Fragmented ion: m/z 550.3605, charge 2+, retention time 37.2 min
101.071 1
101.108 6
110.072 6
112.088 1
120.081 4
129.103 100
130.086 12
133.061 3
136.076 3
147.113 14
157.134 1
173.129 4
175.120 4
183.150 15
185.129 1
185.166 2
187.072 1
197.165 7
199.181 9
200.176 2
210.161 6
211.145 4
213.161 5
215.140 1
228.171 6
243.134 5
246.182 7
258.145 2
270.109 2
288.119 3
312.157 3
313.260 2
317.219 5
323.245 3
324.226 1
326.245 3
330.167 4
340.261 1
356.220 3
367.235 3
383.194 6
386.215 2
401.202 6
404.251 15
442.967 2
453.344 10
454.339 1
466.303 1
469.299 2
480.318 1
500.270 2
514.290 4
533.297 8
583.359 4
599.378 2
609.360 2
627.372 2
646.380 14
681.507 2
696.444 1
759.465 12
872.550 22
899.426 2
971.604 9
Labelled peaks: 147.113 = y1 | 246.182 = y2 | 317.219 = y3 | 404.251 = y4 | 533.297 = y5 | 646.380 = y6 | 759.465 = y7 | 872.550 = y8 | 971.604 = y9 | 228.171 = b2 | 454.339 = b4 | 129.103 = y1-H2O | 130.086 = y1-NH3 | 258.145 = y5-H2O++ | 210.161 = b2-H2O | 211.145 = b2-NH3 | 323.245 = b3-H2O | 324.226 = b3-NH3 | 101.108 = a1 | 200.176 = a2 | 313.260 = a3 | 270.109 = internal ESA-H2O | 288.119 = internal ESA | 312.157 = internal LES-H2O | 326.245 = internal VLI | 330.167 = internal LES | 340.261 = internal LIL | 356.220 = internal ILE | 401.202 = internal LESA
Peptide: KVLILESAVK [95%]
Error: +4.7 ppm; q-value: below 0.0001; Neutral mass: 1098.706 Da; Residues the ladder does not order: none

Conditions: The sample: material: cell pellet. Cleavage enzyme: trypsin. The measurements were made on Q Exactive.